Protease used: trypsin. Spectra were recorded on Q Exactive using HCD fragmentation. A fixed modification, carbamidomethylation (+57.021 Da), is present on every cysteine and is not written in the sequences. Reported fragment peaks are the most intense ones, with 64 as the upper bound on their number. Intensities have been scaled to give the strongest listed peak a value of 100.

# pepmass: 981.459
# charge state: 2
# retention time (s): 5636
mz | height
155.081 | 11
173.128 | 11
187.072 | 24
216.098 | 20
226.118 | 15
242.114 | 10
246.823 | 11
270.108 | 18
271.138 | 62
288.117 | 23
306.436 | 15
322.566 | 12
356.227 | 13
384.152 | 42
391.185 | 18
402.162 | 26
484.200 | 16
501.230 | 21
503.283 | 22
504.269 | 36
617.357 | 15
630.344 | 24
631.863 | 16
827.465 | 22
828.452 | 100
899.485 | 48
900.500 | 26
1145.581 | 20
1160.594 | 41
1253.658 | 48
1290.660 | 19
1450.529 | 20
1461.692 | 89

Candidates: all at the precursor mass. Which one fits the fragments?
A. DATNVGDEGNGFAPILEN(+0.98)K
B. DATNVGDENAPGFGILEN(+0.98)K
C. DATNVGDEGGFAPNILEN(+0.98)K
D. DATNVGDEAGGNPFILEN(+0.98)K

Best fit: C

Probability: 95%
Ions assigned:
* 187.072 = b2
* 216.098 = TN internal
* 270.108 = b3-H2O
* 271.138 = NVG internal
* 288.117 = b3
* 384.152 = b4-H2O
* 391.185 = y3
* 402.162 = b4
* 484.200 = b5-NH3
* 501.230 = b5
* 504.269 = y4
* 617.357 = y5
* 828.452 = y7
* 899.485 = y8
* 1160.594 = y11
* 1461.692 = y14